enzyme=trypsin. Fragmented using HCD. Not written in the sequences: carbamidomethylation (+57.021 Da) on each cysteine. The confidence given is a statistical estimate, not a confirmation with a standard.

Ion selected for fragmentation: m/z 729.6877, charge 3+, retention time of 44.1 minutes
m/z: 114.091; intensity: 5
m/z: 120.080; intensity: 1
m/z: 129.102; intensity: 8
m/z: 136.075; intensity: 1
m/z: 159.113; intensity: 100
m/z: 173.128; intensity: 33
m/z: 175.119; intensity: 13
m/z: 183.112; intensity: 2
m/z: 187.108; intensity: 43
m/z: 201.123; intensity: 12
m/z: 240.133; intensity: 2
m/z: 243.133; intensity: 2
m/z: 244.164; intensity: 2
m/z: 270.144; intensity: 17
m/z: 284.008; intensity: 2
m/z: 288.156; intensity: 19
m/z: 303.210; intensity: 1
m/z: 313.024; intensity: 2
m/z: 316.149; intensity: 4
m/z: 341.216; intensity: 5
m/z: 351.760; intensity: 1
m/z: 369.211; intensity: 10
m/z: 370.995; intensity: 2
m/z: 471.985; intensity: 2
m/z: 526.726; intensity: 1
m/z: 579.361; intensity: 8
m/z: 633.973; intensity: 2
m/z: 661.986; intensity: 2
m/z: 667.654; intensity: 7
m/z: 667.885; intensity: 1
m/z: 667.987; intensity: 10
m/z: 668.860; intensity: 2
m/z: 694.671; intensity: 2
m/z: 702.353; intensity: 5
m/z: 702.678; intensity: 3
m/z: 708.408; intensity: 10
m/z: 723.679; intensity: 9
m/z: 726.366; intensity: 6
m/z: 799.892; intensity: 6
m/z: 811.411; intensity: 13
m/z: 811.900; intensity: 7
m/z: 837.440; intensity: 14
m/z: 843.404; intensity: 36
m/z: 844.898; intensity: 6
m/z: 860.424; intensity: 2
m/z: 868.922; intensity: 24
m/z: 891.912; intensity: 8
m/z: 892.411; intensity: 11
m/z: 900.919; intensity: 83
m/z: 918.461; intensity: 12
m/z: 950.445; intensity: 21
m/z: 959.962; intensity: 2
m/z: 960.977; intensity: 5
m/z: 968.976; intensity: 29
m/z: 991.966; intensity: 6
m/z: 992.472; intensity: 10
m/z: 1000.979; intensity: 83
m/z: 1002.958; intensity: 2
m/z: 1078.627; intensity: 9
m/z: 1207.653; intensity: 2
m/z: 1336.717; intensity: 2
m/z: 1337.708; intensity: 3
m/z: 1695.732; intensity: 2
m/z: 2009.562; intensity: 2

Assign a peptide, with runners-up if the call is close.
SVTVDSM[Oxidation]DEEKIEEYLKR (high)

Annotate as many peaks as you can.
159.113 a2 | 900.919 y14^2+ | 1000.979 y16^2+ | 187.108 b2 | 843.404 y13^2+ | 173.128 int VT-CO | 968.976 y16-CH4SO^2+ | 868.922 y14-CH4SO^2+ | 950.445 y15^2+ | 288.156 b3 | 270.144 b3-H2O | 837.440 y6 | 175.119 y1 | 811.411 y13-CH4SO^2+ | 201.123 int VT | 892.411 y14-NH3^2+ | 667.987 y16^3+ M+1 | 369.211 b4-H2O | 708.408 y5 | 992.472 y16-NH3^2+ | 1078.627 y8 | 723.679 parent-H2O^3+ | 891.912 y14-H2O^2+ | 579.361 y4 | 667.654 y16^3+ | 799.892 y12^2+ | 991.966 y16-H2O^2+ | 726.366 y11^2+ | 316.149 int TVD | 1337.708 y10 M+1 | 668.860 y10^2+ | 633.973 y15^3+ | 1207.653 y9 | 243.133 int IE | 1336.717 y10 | 183.112 int VT-H2O | 136.075 Y immonium | 303.210 y2